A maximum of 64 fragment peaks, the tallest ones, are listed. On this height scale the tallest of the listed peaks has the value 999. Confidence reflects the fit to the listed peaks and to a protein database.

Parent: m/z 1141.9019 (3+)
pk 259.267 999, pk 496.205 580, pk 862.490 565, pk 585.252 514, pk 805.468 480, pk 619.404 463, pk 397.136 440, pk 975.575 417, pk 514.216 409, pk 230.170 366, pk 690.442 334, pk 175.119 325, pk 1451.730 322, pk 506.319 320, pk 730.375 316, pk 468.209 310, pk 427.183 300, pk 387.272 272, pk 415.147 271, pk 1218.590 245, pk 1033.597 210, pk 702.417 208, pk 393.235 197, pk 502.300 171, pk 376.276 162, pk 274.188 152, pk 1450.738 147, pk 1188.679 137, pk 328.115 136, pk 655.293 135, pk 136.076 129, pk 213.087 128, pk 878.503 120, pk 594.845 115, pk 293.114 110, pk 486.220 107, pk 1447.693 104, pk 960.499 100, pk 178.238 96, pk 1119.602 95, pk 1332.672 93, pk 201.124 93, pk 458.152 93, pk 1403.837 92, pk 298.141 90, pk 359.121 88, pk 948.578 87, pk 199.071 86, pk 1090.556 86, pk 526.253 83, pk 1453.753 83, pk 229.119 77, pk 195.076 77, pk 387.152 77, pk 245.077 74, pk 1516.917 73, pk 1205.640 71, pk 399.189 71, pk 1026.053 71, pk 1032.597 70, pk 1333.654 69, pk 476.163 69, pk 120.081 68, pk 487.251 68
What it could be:
1. (tmt)-YLLAN(deam)GLGSDTDIAVQDDIEEEESLDIVR selected as M+1 [high, 90%]
Modified residues: a TMT 6/10/11-plex tag on the N-terminus and deamidation on N5; Formula: C144[13C]4H237N34[15N]O57; Share of listed intensity explained: 43%; Cleavages seen: 16 of 28; From protein: Ribosome hibernation promotion factor (yvyD, P28368)
Interpreted peaks: 136.076 imm Y | 175.119 y1 | 230.170 tag ion | 274.188 y2 | 359.121 internal QDD | 387.272 y3 | 393.235 b1 | 502.300 y4 | 506.319 b2 | 619.404 b3 | 690.442 b4 | 702.417 y6 | 805.468 b5 | 862.490 b6 | 960.499 y8 | 975.575 b7 | 1032.597 b8 | 1033.597 b8 isotope | 1218.590 y10 | 1450.738 b12 | 1451.730 b12 isotope

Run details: The sample is from Bacillus subtilis PY79. Sample details: strain: PY79; material: mature spores; extract: high pH reversed-phase peptide fraction; fraction: 1. Proteolytic enzyme: trypsin. The instrument was Orbitrap Fusion.